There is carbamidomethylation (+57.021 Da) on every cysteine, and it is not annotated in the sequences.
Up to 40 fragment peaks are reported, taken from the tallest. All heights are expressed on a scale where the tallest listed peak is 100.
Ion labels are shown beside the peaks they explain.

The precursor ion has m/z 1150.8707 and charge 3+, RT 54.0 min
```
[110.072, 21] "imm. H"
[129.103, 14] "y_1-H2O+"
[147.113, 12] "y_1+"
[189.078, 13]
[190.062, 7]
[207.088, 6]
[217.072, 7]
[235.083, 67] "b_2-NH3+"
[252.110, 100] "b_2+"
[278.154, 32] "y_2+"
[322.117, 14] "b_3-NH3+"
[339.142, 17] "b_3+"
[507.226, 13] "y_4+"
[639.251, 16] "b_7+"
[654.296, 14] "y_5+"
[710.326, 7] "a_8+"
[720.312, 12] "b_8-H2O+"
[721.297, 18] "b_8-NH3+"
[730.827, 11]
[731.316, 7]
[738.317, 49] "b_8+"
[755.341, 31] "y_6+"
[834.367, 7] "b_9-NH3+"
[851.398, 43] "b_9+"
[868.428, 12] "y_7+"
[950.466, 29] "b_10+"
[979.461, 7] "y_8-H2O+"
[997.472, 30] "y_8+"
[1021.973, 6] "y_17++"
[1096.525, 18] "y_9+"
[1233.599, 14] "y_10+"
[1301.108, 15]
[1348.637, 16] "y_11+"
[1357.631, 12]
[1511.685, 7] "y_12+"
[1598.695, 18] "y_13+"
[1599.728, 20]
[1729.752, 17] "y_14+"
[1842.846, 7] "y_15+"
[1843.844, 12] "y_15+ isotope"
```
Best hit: NHSEGGGVIVNNTESILMSYDHVELTFNDMK
P(correct): 99%
Mods: none; Molecular formula: C147H228N40O52S2; Calculated mass: 3449.5868 Da; Mass error: +1.0 ppm; Share of listed intensity explained: 87%; Organism: Homo sapiens; Observed mass: 3449.590 Da

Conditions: The sample was obtained from Homo sapiens. The protease used was trypsin. For these spectra the fragmentation method was HCD.